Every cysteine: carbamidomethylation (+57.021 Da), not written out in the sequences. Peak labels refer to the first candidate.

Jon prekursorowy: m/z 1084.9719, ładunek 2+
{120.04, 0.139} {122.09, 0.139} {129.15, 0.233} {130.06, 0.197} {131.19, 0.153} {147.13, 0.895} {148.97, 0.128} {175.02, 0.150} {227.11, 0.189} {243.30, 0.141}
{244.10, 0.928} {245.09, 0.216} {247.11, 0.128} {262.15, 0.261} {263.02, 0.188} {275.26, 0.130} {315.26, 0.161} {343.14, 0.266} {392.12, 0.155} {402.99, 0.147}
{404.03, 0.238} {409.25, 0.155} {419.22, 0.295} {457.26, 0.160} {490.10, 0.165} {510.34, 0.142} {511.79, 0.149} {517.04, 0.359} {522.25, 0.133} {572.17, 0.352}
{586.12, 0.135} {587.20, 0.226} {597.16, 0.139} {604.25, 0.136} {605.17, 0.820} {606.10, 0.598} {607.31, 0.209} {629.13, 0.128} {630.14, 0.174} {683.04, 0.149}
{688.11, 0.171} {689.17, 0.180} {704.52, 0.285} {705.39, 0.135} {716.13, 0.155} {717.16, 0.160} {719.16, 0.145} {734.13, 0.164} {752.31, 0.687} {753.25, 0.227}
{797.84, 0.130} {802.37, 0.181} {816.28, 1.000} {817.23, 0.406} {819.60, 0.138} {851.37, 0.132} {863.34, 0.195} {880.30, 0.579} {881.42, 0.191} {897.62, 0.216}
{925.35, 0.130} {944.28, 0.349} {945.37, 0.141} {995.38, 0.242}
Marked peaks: 120.04 immonium F | 175.02 y(1)+ | 244.10 b(2)+ | 262.15 y(2)+ | 343.14 b(3)+ | 392.12 y(3)-NH3+ | 409.25 y(3)+ | 490.10 b(4)+ | 572.17 y(4)+ | 587.20 b(5)-H2O+ | 605.17 b(5)+ | 719.16 y(5)+ | 734.13 b(6)+ | 816.28 y(6)+ | 817.23 y(6)+ isotope | 944.28 y(7)+ | 945.37 y(7)+ isotope
Likeliest peptide: WGVFDEYNVDQPFYM[Oxidation]SR, firm
Modified residues: oxidation on M15 | Precursor mass error: -0.8 ppm | Share of listed intensity explained: 36% | Bond coverage: 12 of 16 | Protein match: Calcium-activated chloride channel regulator 3A-1 (Clca3a1, Q9QX15) | Protein positions: 162-178 | Species: Mus musculus | Measured neutral mass: 2167.929 Da

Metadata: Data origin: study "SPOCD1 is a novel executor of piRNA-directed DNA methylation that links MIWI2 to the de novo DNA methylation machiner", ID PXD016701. This sample is of Mus musculus origin. The study asks how the piRNA-guided protein MIWI2 directs de novo DNA methylation of young transposable elements in male foetal germ cells. Anti-HA affinity purifications from foetal testes of mice carrying HA-tagged SPOCD1 were compared with the same purification from wild-type testes to find SPOCD1-associated proteins, with lysates treated with benzonase. Sample details: material: foetal testis; time: embryonic day 16.5; genotype: Spocd1 HA-tagged (Spocd1HA/+); treatment: benzonase; extract: anti-HA immunoprecipitation. Digestion enzyme: trypsin. The fragmentation method was HCD, and the measurements were made on Orbitrap Fusion Lumos. MS2 resolution: low (0.5 m/z tolerance).